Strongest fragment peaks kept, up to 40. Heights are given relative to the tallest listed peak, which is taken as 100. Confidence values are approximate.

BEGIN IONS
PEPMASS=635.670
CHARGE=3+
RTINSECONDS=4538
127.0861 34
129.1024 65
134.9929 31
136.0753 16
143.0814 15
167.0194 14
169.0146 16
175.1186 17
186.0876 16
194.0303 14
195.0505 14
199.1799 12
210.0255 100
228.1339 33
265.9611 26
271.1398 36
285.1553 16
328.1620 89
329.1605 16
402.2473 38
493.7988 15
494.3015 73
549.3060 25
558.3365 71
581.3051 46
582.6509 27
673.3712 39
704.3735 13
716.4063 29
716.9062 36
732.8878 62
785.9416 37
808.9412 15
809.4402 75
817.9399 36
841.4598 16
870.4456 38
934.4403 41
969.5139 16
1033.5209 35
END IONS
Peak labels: [(175.1186, "y1 +R"), (402.2473, "y4 +GIG"), (558.3365, "y6 +GV"), (673.3712, "y7 +D"), (934.4403, "y9 +NM[+15.9949]"), (1033.5209, "y10 +V"), (581.3051, "y11 2+ +K"), (704.3735, "y13 2+ +FV"), (732.8878, "y14 2+ +G"), (817.9399, "y16 2+ +GL"), (143.0814, "b1 +[+43.0058]-V"), (271.1398, "b2 +Q"), (328.1620, "b3 +G"), (870.4456, "y9-CH4SO"), (969.5139, "y10-CH4SO"), (549.3060, "y11-CH4SO 2+"), (785.9416, "y16-CH4SO 2+"), (808.9412, "y16-H2O 2+"), (186.0876, "internal QG"), (228.1339, "internal GLG")]
Putative IDs:
#1 [+43.0058]-VQGLGFVKVNM[+15.9949]DGVGIGR: 85%
Chemical formula: C82H137N25O25S
Calculated mass: 1903.9938 Da
Intensity explained: 53%
Backbone bonds with an ion: 12 of 17
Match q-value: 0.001
Measured neutral mass: 1903.988 Da
Residues whose order the peaks leave open: F6-V7, N10-M11, G13-V14, G15-G17

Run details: Derived from Arabidopsis thaliana. Proteins were proteolysed with trypsin. Spectra from Q Exactive Plus.